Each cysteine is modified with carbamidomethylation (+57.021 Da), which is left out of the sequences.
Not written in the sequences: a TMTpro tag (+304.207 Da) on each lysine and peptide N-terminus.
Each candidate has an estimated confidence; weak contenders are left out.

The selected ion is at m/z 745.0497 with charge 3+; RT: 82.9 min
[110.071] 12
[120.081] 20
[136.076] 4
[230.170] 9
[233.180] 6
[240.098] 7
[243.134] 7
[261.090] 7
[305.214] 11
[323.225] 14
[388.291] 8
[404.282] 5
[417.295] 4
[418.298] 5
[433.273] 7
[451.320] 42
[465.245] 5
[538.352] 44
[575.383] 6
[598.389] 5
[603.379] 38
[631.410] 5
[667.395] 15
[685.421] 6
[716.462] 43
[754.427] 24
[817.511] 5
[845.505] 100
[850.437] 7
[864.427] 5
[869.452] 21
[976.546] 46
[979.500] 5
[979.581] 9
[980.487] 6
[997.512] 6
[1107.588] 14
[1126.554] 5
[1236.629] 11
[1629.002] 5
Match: QGLLEMMEQDSESK
Reliability: secure, 99%
Mods: only the fixed ones | Chemical formula: C81[13C]14H159N19[15N]4O33S2 | Calculated monoisotopic mass: 2232.1263 Da | Mass error: +0.4 ppm | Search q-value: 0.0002 | Source protein: Phosphatase and actin regulator 3 (Phactr3, Q6RFY2) | Residues: 70-83 | Organism: Rattus norvegicus | Observed mass: 2232.127 Da | Residues the ladder does not order: G2-L3
Peaks accounted for:
  243.134 internal-LE
  261.090 internal-EM
  305.214 intact tag
  433.273 b1
  451.320 y1
  538.352 y2
  575.383 a3
  603.379 b3
  667.395 y3
  716.462 b4
  754.427 y4
  817.511 a5
  845.505 b5
  869.452 y5
  976.546 b6
  979.500 y6-H2O
  980.487 y6-NH3
  997.512 y6
  1107.588 b7
  1126.554 y7
  1236.629 b8

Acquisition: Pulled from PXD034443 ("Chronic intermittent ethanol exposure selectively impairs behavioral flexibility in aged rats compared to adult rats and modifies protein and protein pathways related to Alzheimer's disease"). Sample source (organism): Rattus norvegicus. Experimental condition: material: hippocampus; time: aged (70 weeks old at start); tmt mix: ethanol gavage and water gavage rats; fraction: 23. Proteolytic enzyme: trypsin. Spectra from Q Exactive HF.